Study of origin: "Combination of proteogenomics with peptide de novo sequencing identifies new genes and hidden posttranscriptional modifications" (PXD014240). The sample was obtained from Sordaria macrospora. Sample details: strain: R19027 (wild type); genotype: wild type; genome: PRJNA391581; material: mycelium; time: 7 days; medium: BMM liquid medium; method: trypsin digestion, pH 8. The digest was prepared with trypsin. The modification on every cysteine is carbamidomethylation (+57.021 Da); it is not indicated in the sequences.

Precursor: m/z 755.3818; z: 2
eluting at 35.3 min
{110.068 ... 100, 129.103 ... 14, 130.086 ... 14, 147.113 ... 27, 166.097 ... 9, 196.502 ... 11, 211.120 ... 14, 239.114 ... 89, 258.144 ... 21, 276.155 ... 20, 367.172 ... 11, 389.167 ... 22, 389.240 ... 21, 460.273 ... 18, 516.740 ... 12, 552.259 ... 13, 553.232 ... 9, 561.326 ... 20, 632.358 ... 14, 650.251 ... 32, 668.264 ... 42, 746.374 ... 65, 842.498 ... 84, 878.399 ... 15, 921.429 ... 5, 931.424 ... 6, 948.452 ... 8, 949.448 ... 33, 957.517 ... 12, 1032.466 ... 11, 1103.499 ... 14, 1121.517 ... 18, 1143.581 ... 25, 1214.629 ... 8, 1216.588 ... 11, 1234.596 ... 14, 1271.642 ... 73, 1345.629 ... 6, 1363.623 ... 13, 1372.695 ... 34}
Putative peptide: HTGAGEDPLATALEK, probability 0.99
Mods: none; Calculated mass: 1508.7471 Da; Explained intensity: 84%; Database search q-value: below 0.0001; From protein: BAR domain-containing protein (SMACR_12585, A0A8S9A0N5); Protein positions: 144-158; Organism: Sordaria macrospora; Peptide ends: one end was not made by the enzyme
Ions assigned:
  129.103 y_1-H2O
  130.086 y_1-NH3
  147.113 y_1
  211.120 a_2
  239.114 b_2
  258.144 y_2-H2O
  276.155 y_2
  367.172 b_4
  389.240 y_3
  460.273 y_4
  516.740 b_11-H2O²⁺
  552.259 b_12-H2O²⁺
  553.232 b_6
  561.326 y_5
  632.358 y_6
  650.251 b_7-H2O
  668.264 b_7
  746.374 precursor-H2O²⁺
  842.498 y_8
  878.399 b_9
  931.424 b_10-H2O
  949.448 b_10
  957.517 y_9
  1032.466 b_11-H2O
  1103.499 b_12-H2O
  1121.517 b_12
  1143.581 y_11
  1214.629 y_12
  1216.588 b_13-H2O
  1234.596 b_13
  1271.642 y_13
  1345.629 b_14-H2O
  1363.623 b_14
  1372.695 y_14